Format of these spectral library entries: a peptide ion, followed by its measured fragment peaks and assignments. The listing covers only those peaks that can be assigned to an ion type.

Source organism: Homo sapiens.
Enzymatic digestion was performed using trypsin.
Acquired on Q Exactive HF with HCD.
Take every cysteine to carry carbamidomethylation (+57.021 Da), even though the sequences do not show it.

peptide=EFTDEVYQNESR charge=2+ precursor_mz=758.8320
101.071 <15> = imm Q
102.055 <7> = a1+
120.081 <36> = imm F
136.076 <19> = imm Y
175.119 <34> = y1+
189.087 <22> = internal TD-CO
199.072 <8> = internal TD-H2O
217.082 <29> = internal TD
245.077 <19> = internal DE
249.124 <72> = a2+
259.108 <17> = b2-H2O+
262.151 <28> = y2+
277.119 <16> = b2+
346.124 <19> = internal TDE
475.183 <17> = b4-H2O+
505.238 <22> = y4+
604.223 <7> = b5-H2O+
616.269 <7> = y5-NH3+
633.295 <46> = y5+
796.359 <100> = y6+
895.426 <52> = y7+
1024.469 <21> = y8+
1139.499 <26> = y9+
1240.545 <29> = y10+
Reliability: firm, 99%

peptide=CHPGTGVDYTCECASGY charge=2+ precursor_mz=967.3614
110.072 <28> = imm H
133.043 <100> = a1+
136.076 <91> = imm Y
145.061 <16> = internal SG
182.081 <98> = y1+
204.080 <10> = internal CA-CO
232.075 <41> = internal CA
239.103 <65> = y2+
262.086 <34> = internal TC
290.080 <57> = internal CE
298.097 <99> = b2+
301.096 <19> = internal CAS-H2O
319.107 <33> = internal CAS
326.135 <34> = y3+
379.161 <20> = y4-H2O+
391.128 <16> = internal TCE
397.173 <22> = y4+
412.219 <17> = internal PGTGV
450.111 <37> = internal CEC
527.247 <45> = internal PGTGVD
544.729 <17> = b10++
557.203 <10> = y5+
615.736 <9> = b11-H2O++
689.264 <17> = b12++
709.309 <35> = b7+
824.337 <40> = b8+
987.402 <42> = b9+
1070.435 <37> = b10-H2O+
1088.453 <42> = b10+
1377.520 <32> = b12+
Reliability: firm, 99%